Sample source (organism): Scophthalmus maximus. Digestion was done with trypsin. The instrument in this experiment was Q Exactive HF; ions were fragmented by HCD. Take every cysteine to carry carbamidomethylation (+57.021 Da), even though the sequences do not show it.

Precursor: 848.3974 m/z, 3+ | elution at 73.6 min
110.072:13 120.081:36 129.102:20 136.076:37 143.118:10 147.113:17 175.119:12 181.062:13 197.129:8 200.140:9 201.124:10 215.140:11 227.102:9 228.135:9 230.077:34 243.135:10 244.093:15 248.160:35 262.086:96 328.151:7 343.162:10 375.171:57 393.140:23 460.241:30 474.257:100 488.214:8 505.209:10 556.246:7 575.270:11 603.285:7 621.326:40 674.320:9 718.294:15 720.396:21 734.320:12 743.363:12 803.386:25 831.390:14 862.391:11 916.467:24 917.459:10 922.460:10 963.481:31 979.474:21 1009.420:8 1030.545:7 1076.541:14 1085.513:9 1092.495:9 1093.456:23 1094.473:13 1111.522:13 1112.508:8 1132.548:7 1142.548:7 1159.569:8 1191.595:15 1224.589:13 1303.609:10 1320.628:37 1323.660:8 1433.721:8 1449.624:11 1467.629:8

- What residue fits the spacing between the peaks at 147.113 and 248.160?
  The distance between the peaks is 101.047, which fits the residue mass of threonine (T), 101.048.

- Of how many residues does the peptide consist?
  21 residues long.

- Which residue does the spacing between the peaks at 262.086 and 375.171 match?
  The gap comes to 113.085. The residue that fits is leucine or isoleucine (L/I), residue mass 113.084.

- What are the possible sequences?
  NM(+15.99)IPFDQM(+15.99)TIEDLNEVFPETK
How sure: 0.99
Other possibilities: -

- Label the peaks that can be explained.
  m/z 120.081: immonium F
m/z 129.102: y1-H2O
m/z 147.113: y1
m/z 197.129: int. TI-H2O
m/z 200.140: int. LN-CO
m/z 215.140: int. TI
m/z 227.102: int. PE
m/z 228.135: int. LN
m/z 243.135: int. IE
m/z 244.093: int. DQ
m/z 248.160: y2
m/z 262.086: b2
m/z 328.151: int. PET
m/z 343.162: int. DLN
m/z 375.171: b3
m/z 474.257: y4
m/z 488.214: int. PFDQ
m/z 621.326: y5
m/z 720.396: y6
m/z 734.320: b6
m/z 963.481: y8
m/z 1009.420: b8
m/z 1132.548: y19-H2O++
m/z 1191.595: y10
m/z 1303.609: y11-NH3
m/z 1320.628: y11
m/z 1433.721: y12
m/z 1449.624: b12-H2O
m/z 1467.629: b12